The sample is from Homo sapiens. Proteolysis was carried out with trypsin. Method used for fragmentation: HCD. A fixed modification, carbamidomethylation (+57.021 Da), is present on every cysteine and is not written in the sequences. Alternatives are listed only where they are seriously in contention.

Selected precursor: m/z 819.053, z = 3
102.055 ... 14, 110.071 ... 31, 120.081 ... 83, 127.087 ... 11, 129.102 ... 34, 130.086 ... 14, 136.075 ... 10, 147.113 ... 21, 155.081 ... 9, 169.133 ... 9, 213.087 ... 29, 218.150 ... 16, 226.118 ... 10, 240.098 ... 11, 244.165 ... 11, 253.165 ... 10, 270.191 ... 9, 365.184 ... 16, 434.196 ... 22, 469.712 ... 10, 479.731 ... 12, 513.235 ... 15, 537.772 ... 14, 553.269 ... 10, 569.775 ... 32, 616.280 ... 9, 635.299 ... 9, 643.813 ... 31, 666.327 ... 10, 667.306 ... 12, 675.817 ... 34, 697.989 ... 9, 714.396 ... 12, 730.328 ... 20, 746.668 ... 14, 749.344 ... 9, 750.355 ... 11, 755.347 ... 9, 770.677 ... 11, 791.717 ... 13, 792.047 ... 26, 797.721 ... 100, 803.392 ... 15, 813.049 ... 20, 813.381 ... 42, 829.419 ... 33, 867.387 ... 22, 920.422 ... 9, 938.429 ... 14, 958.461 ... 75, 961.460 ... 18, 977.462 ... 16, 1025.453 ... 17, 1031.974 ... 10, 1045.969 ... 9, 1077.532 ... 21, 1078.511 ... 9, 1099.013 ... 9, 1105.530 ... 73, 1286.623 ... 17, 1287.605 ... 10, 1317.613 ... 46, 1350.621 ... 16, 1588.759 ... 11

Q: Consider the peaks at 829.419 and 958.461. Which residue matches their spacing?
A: Spacing 129.042 -> glutamate (E), residue mass 129.043.

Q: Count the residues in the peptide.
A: 21 amino acid residues.

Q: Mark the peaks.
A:
y1 +K 147.113
y2 +A 218.150
y3 +M[+15.9949] 365.184
y5 +NH 616.280
y6 +N 730.328
y7 +H 867.387
y7++ 434.196
y8 +A 938.429
y8++ 469.712
y9 +S 1025.453
y9++ 513.235
y10++ +L 569.775
y12 +PD 1350.621
y12++ 675.817
y13++ +F 749.344
b2 +LR 270.191
b6 714.396
b7 +D 829.419
b8 +E 958.461
b8++ 479.731
b9 +F 1105.530
b9++ 553.269
b11 +PD 1317.613
b14 +LSA 1588.759
b16++ +HN 920.422
b17++ +N 977.462
b18++ +H 1045.969
y1-H2O 129.102
y1-NH3 130.086
y6-CH4SO 666.327
y7-CH4SO 803.392
y9-CH4SO 961.460
y10-CH4SO++ 537.772
y12-CH4SO 1286.623
y12-CH4SO++ 643.813
y12-NH3++ 667.306
b2-NH3 253.165
b2-NH3++ 127.087
b13-H2O++ 750.355
a9 1077.532
prec-CH4SO+++ 797.721
prec-H2O+++ 813.049
prec-NH3+++ 813.381
PD internal 213.087
imm. E 102.055
imm. H 110.071
imm. F 120.081

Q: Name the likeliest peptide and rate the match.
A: LRFPAEDEFPDLSAHNNHM[+15.9949]AK - very high, 99%

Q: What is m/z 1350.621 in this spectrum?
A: The peak at m/z 1350.621 is assigned to y12, which represents the last 12 residues (PDLSAHNNHMAK), charge 1+.